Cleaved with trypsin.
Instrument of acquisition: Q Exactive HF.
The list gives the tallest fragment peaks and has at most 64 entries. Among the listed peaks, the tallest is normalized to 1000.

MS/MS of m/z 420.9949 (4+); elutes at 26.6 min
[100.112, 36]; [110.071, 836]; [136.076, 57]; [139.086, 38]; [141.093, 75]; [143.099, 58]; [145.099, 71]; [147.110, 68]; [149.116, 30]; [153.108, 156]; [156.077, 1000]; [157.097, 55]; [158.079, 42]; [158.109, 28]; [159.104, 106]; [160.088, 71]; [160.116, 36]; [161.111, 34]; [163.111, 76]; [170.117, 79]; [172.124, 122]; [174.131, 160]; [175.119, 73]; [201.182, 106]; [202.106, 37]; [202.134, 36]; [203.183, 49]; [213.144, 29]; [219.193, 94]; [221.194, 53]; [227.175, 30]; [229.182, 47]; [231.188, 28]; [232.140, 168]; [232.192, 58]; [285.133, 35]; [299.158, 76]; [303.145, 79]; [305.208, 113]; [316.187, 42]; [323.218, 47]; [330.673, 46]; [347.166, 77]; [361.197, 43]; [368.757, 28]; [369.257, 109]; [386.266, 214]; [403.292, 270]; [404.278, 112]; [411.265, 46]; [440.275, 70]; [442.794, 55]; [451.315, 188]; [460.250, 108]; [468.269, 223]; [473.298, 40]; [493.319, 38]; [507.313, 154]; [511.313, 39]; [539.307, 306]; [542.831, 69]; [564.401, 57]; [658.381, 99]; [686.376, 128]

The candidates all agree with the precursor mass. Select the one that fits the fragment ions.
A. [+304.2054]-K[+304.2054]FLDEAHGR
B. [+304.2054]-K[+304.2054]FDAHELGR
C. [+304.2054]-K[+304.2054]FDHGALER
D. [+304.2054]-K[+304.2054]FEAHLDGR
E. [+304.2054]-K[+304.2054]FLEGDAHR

Answer: D
The number of matched b and y ions is 4 for A, 4 for B, 3 for C, 9 for D and 3 for E.

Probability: 0.99
Fragment matches:
* 110.071 = imm. H
* 175.119 = y1
* 232.140 = y2
* 299.158 = y5^2+
* 347.166 = y3
* 369.257 = b1^2+
* 442.794 = b2^2+
* 460.250 = y4
* 507.313 = b3^2+
* 542.831 = b4^2+